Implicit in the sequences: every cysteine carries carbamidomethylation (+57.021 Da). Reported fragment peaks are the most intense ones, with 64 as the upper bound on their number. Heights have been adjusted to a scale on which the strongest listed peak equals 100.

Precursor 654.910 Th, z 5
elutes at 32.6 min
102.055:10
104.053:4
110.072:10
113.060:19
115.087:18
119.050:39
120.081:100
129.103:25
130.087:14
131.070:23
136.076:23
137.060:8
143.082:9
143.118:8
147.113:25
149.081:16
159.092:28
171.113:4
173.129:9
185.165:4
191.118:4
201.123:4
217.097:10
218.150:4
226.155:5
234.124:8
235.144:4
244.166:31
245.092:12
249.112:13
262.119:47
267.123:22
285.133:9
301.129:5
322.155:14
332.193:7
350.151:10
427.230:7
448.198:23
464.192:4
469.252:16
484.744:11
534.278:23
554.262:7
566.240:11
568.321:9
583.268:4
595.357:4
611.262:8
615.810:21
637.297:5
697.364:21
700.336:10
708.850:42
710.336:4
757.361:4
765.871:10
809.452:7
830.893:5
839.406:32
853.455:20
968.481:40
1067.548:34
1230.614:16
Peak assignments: 102.06 is immonium E | 110.07 is immonium H | 120.08 is immonium F | 129.10 is y1-H2O+ | 130.09 is y1-NH3+ | 136.08 is immonium Y | 147.11 is y1+ | 159.09 is immonium W | 201.12 is y2-NH3+ | 218.15 is y2+ | 234.12 is int FN-CO | 262.12 is int FN | 301.13 is int NW | 322.16 is int WY-CO | 332.19 is y3+ | 350.15 is int WY | 427.23 is y8++ | 448.20 is int FNW | 464.19 is int NWY | 469.25 is y4+ | 484.74 is y9++ | 534.28 is y10++ | 568.32 is y5+ | 611.26 is int FNWY | 615.81 is y11++ | 697.36 is y6+ | 700.34 is y12-NH3++ | 708.85 is y12++ | 757.36 is y13-NH3++ | 765.87 is y13++ | 830.89 is y14-NH3++ | 839.41 is y14++ | 853.46 is y8+ | 968.48 is y9+ | 1067.55 is y10+ | 1230.61 is y11+
Candidates:
- CVVVDVSHEDPEVQFNWYVDGVEVHNAK, 0.90
Explained intensity: 69%
Cleavages seen: 13 of 27
From protein: Immunoglobulin heavy constant gamma 2 (IGHG2, P01859)
Precursor neutral mass: 3269.514 Da
Residues whose order the peaks leave open: C1-Q14, G21-V22

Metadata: The material is from Homo sapiens. The sample: material: blood plasma; clinical group: obesity; extract: undepleted plasma digest. Fragmentation was carried out by HCD.